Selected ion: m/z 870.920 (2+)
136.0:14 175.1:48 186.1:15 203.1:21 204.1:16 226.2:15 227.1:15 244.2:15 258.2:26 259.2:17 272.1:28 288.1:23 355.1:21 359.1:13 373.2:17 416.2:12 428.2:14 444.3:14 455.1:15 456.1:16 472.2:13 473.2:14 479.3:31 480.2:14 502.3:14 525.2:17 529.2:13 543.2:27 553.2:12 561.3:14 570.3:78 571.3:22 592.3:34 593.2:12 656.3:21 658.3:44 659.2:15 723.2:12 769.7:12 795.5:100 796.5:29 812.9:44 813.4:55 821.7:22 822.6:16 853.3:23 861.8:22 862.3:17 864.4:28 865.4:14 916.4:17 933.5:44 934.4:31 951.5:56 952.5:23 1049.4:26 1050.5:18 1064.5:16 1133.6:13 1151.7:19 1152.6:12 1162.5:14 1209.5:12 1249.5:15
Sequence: AMSTTSISS[+79.9663]PQPGKLR, probability 0.95
Modified residues: phosphorylation on S9; Chemical formula: C69H122N21O27PS; Calculated monoisotopic mass: 1739.8277 Da; Intensity explained: 44%; Cleavages seen: 10 of 15; From protein: Drebrin-like protein (DBNL, Q9UJU6); Residues: 267-282; Species: Homo sapiens
Ion assignments:
795.5	y7
570.3	y5
951.5	y9-H3PO4
175.1	y1
796.5	y7 isotope
272.1	b3-H2O
864.4	y8-H3PO4
1049.4	y9
288.1	y2
952.5	y9-H3PO4 isotope
861.8	p-H2O^2+
571.3	y5 isotope
203.1	b2
1151.7	y11-H3PO4
1050.5	y9 isotope
373.2	b4-H2O
1064.5	y10-H3PO4
1249.5	y11
1162.5	y10
473.2	y4
865.4	y8-H3PO4 isotope
416.2	y3
1152.6	y11-H3PO4 isotope

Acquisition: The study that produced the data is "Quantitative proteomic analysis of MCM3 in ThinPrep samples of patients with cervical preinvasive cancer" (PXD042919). The origin of the sample is Homo sapiens. Conditions of this sample: material: cervical cytology cells (ThinPrep liquid-based sample); method: Orbitrap Fusion Lumos, DDA. Proteolysis was carried out with trypsin. Fragment tolerance: 0.5 m/z.